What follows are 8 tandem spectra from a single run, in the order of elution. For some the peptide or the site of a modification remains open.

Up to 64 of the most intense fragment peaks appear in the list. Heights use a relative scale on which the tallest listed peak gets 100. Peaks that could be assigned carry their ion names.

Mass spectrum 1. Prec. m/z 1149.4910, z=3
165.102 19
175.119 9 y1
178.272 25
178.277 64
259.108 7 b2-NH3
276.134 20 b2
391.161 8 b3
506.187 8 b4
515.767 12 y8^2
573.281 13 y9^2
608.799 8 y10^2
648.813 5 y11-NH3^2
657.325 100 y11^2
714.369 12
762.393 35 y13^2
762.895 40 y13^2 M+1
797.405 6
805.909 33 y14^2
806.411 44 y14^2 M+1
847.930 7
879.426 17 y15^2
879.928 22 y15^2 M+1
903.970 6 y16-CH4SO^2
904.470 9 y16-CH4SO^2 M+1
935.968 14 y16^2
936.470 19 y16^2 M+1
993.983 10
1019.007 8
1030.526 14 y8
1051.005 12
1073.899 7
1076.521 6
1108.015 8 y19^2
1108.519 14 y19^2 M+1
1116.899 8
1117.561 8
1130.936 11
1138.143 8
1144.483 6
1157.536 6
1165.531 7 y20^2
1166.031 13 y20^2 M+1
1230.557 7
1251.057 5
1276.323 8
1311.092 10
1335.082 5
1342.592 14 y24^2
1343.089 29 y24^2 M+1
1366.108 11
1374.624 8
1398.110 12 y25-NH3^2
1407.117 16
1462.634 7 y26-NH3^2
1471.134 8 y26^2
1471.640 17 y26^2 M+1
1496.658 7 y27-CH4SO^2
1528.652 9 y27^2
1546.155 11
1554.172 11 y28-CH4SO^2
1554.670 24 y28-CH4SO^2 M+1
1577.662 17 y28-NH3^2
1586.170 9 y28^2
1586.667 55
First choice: FQDDEQN(-17.03)AGEDDNDIM(+15.99)SPLPADEEAELQRR
Estimated probability: 0.70
Lower-ranked matches: another sequence or form, 0.30

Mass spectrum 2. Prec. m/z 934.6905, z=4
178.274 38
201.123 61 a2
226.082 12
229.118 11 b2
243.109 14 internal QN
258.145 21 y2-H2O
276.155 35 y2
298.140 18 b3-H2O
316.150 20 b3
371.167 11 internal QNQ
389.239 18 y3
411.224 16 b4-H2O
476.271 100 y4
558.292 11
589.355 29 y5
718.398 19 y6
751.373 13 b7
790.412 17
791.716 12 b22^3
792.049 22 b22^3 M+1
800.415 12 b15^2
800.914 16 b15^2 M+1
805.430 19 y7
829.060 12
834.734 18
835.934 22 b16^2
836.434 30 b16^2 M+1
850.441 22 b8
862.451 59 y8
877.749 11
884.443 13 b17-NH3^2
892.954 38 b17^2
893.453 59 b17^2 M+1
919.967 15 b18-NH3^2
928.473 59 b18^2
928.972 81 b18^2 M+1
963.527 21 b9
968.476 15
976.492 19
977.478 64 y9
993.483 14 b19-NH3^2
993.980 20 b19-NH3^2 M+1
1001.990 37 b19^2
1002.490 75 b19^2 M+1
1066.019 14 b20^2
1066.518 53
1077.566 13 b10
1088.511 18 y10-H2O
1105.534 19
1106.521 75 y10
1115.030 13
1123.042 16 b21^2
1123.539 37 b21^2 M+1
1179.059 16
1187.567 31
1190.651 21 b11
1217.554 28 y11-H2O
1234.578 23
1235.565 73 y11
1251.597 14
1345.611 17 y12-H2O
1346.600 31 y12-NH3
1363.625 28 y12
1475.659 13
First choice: DISIANHVINIHTGNANAM(+15.99)QNQQEEN(+0.98)GSEISIEK
Estimated probability: 0.95
Mass error: -3.0 ppm; Matched intensity: 81%; From protein: Minichromosome maintenance protein 5 (MCM5, P29496)

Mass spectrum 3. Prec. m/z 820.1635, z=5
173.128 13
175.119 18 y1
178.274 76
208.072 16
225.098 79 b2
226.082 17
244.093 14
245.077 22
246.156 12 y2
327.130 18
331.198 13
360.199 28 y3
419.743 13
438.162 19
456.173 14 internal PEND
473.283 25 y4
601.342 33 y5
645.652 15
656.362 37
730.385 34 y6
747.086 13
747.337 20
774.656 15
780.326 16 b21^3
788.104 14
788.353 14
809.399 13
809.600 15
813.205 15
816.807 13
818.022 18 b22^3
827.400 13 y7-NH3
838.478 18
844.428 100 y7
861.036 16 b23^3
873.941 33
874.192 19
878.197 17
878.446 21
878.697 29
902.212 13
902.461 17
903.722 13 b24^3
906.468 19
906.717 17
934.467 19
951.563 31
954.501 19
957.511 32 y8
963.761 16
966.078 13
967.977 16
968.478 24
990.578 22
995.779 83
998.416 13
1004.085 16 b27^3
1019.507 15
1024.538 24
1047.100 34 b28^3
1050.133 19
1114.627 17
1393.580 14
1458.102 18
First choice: SHPENDEDREGEELKNN(+0.98)GESAIEQGEDEINEQLNAR at M+1
Estimated probability: 0.45
Lower-ranked matches: SHPEN(+0.98)DEDREGEELKNN(+0.98)GESAIEQGEDEINEQLNAR, 0.15; SHPENDEDREGEELKN(+0.98)N(+0.98)GESAIEQGEDEINEQLNAR, 0.15; SHPENDEDREGEELKN(+0.98)NGESAIEQGEDEINEQLNAR at M+1, 0.10; another sequence or form, 0.15

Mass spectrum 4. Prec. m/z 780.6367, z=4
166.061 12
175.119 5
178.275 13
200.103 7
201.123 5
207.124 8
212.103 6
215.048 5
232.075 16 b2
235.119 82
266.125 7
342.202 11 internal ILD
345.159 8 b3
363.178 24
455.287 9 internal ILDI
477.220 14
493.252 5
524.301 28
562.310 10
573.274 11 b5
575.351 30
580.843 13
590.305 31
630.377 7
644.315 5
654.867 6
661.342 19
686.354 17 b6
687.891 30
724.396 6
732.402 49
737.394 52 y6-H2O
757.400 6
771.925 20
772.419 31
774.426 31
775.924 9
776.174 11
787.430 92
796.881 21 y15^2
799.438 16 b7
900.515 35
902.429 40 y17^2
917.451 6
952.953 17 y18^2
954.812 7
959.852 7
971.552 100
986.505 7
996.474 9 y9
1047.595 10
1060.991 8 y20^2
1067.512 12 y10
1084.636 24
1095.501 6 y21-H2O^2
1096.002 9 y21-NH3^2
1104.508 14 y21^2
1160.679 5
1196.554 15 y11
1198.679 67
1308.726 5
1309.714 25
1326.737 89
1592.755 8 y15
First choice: AC(+57.02)ILDILLSSETPNPDAIEASN(-17.03)GTIQEHK
Estimated probability: 0.30
Lower-ranked matches: another sequence or form, 0.70

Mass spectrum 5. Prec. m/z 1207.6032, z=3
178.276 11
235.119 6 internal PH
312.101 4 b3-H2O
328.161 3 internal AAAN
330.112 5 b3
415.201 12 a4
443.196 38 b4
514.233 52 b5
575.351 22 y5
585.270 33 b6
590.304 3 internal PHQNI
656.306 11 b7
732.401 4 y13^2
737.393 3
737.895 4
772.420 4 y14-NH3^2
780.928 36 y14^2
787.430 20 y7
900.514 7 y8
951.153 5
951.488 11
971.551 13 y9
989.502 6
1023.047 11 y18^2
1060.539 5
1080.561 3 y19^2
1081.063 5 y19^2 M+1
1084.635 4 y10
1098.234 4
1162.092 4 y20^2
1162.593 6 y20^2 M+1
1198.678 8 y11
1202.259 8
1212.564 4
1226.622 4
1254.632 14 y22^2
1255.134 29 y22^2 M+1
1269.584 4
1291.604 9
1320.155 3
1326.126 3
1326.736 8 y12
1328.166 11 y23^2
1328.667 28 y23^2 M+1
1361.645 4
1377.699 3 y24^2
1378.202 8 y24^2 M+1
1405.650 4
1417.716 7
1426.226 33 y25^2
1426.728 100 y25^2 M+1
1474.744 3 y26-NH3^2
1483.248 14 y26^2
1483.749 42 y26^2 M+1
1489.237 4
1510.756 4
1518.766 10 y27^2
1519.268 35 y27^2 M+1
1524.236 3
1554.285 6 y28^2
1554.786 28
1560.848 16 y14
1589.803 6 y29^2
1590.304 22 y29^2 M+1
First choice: C(+39.99)SVIAAANPVFGQYDVNRDPHQNIALPDSLLSR
Estimated probability: 0.70
Lower-ranked matches: another sequence or form, 0.30

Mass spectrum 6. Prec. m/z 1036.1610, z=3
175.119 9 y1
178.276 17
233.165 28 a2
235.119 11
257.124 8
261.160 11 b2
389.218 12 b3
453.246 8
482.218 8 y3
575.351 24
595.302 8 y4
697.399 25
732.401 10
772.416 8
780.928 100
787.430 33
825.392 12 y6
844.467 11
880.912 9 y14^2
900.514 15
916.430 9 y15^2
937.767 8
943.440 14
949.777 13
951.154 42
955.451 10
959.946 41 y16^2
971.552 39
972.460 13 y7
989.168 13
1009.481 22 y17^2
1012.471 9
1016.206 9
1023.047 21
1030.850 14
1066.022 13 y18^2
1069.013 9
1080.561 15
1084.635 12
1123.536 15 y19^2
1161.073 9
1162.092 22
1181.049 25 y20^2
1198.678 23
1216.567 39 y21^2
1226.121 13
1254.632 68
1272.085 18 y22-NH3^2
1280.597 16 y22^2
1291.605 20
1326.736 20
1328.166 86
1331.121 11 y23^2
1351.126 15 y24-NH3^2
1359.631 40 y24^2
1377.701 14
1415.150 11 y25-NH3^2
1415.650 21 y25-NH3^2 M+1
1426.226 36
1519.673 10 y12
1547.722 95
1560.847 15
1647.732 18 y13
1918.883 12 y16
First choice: FLQGTQADDLVSAIQQN(-17.03)ANHFTELFC(+57.02)R
Estimated probability: 0.35
Lower-ranked matches: FLQGTQADDLVSAIQQNAN(-17.03)HFTELFC(+57.02)R, 0.30; FLQGTQADDLVSAIQQ(-17.03)NANHFTELFC(+57.02)R, 0.05; another sequence or form, 0.30
The site of the modification is ambiguous.

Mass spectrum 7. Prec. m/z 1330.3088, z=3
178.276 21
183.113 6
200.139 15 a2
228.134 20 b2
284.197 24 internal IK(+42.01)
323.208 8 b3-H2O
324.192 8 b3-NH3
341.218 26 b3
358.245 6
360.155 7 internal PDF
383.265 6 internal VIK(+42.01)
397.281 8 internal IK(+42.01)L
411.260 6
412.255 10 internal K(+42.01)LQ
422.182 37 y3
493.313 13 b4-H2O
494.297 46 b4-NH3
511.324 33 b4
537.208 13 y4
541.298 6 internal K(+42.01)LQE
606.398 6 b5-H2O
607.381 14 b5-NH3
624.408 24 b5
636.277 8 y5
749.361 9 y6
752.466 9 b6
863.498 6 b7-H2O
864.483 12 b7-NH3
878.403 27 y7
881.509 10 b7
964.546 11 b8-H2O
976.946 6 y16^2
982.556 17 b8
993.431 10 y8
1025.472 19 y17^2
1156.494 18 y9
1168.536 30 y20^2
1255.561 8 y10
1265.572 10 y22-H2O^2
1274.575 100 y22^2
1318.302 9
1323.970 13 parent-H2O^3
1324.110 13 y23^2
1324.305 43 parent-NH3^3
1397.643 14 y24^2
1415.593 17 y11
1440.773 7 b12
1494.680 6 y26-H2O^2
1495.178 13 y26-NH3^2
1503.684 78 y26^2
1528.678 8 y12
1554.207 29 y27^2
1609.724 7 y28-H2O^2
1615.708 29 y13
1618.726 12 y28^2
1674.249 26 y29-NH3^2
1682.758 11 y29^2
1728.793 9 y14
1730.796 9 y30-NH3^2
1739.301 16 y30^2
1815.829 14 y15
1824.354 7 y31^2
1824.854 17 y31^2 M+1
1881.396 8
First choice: QVIK(+42.01)LQETPDFVPDGQTPHSISLC(+57.02)VYDELVDSC(+57.02)R at M+1
Estimated probability: 0.99
Matched intensity: 95%; From protein: DNA replication licensing factor MCM4 (MCM4, P30665)

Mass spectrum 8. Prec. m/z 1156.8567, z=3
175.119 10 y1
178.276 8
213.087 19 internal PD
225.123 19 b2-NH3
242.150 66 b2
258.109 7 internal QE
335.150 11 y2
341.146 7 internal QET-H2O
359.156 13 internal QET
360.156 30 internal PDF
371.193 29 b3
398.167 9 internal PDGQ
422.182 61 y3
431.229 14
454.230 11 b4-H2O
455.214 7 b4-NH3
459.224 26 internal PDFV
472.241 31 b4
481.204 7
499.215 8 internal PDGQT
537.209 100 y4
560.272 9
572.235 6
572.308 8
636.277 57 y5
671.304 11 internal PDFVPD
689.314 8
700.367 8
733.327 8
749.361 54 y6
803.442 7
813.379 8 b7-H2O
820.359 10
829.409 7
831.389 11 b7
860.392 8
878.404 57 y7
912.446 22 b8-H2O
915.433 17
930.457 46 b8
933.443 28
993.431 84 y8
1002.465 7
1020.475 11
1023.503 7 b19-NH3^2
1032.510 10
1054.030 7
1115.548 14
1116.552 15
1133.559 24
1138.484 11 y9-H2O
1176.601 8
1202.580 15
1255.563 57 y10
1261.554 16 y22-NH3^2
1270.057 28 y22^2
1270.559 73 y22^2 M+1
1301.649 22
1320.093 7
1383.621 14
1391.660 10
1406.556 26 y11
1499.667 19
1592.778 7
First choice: LQETPDFVPDGQTPHSISLC(+47.98)VYDELVDSC(+57.02)R
Estimated probability: 0.90
Mass error: -0.4 ppm; Matched intensity: 75%; From protein: DNA replication licensing factor MCM4 (MCM4, P30665)

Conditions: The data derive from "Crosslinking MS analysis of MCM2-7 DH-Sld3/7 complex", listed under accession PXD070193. Sample organism: Saccharomyces cerevisiae. Sample conditions: run type: fraction series; material: purified MCM2-7 double hexamer-Sld3/Sld7 protein complex; treatment: BS3 crosslinking; dose: 5 mM BS3; extract: tryptic peptides, size exclusion enriched crosslinked peptides; fraction: SEC fraction 6. The proteins had been digested by trypsin. Instrument | Orbitrap Fusion Lumos.